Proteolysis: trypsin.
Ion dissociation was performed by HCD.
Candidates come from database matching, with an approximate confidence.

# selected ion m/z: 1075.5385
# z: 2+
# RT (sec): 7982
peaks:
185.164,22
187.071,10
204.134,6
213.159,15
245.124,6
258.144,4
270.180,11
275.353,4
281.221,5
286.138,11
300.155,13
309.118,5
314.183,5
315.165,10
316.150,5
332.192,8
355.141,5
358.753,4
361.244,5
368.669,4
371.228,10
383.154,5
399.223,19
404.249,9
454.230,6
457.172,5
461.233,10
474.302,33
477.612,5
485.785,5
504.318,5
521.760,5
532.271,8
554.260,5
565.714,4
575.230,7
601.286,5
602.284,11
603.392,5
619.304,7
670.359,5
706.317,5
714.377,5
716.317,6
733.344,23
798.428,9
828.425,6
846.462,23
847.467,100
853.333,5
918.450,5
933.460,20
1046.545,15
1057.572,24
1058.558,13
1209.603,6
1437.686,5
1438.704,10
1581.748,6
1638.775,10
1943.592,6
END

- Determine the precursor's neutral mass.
  Take the m/z, subtract 1.00728, multiply what remains by 2, and you get 2149.062 Da.

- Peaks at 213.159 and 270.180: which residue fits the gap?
  That is a gap of 57.021, so it matches glycine (G) (residue mass 57.021).

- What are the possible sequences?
  LVGEIGSGPMYLSINSAEQGK - high

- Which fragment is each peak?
  y7 733.344; a2 185.164; y9 933.460; b4 399.223; y10 1046.545; b2 213.159; int. GEI 300.155; int. VGE 286.138; b3 270.180; y4 461.233; y3-NH3 315.165; a4 371.228; y16 1638.775; y3 332.192; y5 532.271; y6 619.304; y8-H2O 828.425; y7-NH3 716.317; y15 1581.748; y2 204.134; y11 1209.603; y13 1437.686; y6-H2O 601.286; y3-H2O 314.183; int. IGS 258.144

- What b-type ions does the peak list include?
  b2, b3 and b4.

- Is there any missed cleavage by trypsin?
  No, none.